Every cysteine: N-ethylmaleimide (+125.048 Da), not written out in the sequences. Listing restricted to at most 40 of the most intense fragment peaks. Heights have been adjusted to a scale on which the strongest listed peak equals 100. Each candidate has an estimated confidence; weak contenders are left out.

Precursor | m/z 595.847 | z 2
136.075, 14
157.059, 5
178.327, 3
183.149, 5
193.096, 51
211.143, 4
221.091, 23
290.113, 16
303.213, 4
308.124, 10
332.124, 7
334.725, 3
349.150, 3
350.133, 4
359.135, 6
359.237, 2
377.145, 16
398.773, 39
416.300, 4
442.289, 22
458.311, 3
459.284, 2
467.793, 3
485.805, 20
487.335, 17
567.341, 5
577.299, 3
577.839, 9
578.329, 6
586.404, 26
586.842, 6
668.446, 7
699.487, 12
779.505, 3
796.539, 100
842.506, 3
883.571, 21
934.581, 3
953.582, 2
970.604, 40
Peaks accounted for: 303.21 [y2], 416.30 [y3], 487.34 [y4], 586.40 [y5], 699.49 [y6], 796.54 [y7], 398.77 [y7^2], 883.57 [y8], 442.29 [y8^2], 970.60 [y9], 485.81 [y9^2], 567.34 [y10^2], 221.09 [b2], 308.12 [b3], 779.51 [y7-NH3], 953.58 [y9-NH3], 290.11 [b3-H2O], 377.15 [b4-H2O], 193.10 [a2], 586.84 [precursor-H2O^2], 183.15 [int(PI-CO)], 211.14 [int(PI)], 136.08 [Y immonium]
Sequences that fit:
1. GYSSPIVALRK	99%
Chemical formula: C54H91N15O15; Calculated mass: 1189.6819 Da; Explained intensity: 86%; Cleavages seen: 9 of 10; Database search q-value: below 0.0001; Specificity: one end was not made by the enzyme; Residues whose order the peaks leave open: R10-K11

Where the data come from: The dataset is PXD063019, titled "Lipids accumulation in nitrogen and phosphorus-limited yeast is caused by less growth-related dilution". Species listed for the study: Yarrowia lipolytica and Rhodotorula toruloides. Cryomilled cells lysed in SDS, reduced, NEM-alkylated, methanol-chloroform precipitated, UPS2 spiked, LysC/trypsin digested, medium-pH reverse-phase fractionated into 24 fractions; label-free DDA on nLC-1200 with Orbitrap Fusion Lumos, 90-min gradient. Proteins were digested with trypsin. MS/MS fragmentation: HCD.